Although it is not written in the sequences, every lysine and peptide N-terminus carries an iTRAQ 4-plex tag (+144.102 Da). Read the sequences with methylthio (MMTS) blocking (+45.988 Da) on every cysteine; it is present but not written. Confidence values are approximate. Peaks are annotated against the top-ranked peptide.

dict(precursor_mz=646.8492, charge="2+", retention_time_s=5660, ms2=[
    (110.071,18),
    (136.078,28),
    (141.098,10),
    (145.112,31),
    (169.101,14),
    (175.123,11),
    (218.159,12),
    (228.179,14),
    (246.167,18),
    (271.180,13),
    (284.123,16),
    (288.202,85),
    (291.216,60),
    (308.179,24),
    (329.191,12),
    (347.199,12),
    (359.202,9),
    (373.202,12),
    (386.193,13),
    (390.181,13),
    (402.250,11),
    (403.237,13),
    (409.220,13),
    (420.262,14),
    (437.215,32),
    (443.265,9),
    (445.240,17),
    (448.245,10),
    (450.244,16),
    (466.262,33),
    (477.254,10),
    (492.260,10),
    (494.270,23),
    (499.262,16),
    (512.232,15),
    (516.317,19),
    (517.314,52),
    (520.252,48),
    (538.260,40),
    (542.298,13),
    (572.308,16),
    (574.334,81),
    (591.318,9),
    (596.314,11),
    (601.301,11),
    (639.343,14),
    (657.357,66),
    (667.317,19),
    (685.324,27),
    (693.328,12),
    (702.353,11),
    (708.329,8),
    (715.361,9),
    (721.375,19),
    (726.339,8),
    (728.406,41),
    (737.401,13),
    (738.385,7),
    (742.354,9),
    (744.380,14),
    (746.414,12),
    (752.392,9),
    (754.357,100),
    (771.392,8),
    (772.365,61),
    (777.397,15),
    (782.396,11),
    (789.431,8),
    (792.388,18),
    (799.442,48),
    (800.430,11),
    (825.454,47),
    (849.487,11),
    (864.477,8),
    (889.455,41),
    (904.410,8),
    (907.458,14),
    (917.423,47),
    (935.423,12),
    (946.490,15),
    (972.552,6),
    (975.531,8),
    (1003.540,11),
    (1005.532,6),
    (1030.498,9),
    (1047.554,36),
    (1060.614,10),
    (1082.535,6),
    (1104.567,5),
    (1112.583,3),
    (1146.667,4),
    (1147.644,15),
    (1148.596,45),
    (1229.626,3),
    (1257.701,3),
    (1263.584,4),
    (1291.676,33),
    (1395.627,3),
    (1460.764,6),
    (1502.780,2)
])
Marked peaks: 288.202 y2, 799.442 y7, 1047.554 y9, 494.270 b3, 516.317 y4, 946.490 y8, 777.397 b6, 403.237 y3, 271.180 y2-NH3, 329.191 b2-H2O, 218.159 a1, 347.199 b2, 782.396 y7-NH3, 591.318 b4
Sequences that fit: {"TTFPADLDLR": "99%"}
Modified residues: only the fixed ones
Monoisotopic mass: 1291.6894 Da
Precursor error: -4.3 ppm
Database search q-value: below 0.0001
Protein match: Phosphoglucosamine mutase (glmM, B7J7U8)
Measured neutral mass: 1291.684 Da

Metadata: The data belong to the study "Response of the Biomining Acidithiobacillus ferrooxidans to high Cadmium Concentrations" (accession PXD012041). Organism of origin: Acidithiobacillus ferrooxidans ATCC 53993. Sample conditions: strain: ATCC 53993; material: cells; itraq mix: control (114), adapted to 100 mM CdSO4 (115), 60 min shock in 75 mM CdSO4 (116). Peptides were produced with trypsin as the protease. The instrument used was TripleTOF 5600.